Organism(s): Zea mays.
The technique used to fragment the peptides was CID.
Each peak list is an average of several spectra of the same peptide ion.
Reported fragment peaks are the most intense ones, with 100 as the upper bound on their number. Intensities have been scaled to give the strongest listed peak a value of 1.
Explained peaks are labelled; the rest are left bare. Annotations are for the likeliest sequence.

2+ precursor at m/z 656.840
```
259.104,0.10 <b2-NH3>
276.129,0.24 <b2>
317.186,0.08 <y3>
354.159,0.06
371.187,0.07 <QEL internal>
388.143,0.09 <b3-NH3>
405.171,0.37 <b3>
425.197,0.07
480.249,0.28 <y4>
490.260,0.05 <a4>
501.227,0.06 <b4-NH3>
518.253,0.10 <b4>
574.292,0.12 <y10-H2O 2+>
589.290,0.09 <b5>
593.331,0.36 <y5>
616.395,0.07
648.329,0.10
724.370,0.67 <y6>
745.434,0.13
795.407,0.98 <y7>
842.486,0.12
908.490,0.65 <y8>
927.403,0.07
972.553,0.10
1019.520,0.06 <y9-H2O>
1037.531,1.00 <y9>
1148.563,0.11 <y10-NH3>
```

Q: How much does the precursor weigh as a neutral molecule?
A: M = (m/z − 1.00728) × 2 = 1311.665 Da.

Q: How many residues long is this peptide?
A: 11 residues long.

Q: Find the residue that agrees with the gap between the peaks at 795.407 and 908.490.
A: Spacing 113.083 -> leucine or isoleucine (L/I), residue mass 113.084.

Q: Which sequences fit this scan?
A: FQELAMLYAAR
Conf.: 0.99

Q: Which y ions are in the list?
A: y3, y4, y5, y6, y7, y8 and y9.

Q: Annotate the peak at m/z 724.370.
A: The m/z 724.370 peak is y6, meaning the last 6 residues (MLYAAR), charge 1+.

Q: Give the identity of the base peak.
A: Ion: y9. m/z: 1037.531. Corresponds to the last 9 residues (ELAMLYAAR), charge 1+.

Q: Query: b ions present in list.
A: b2, b3, b4 and b5.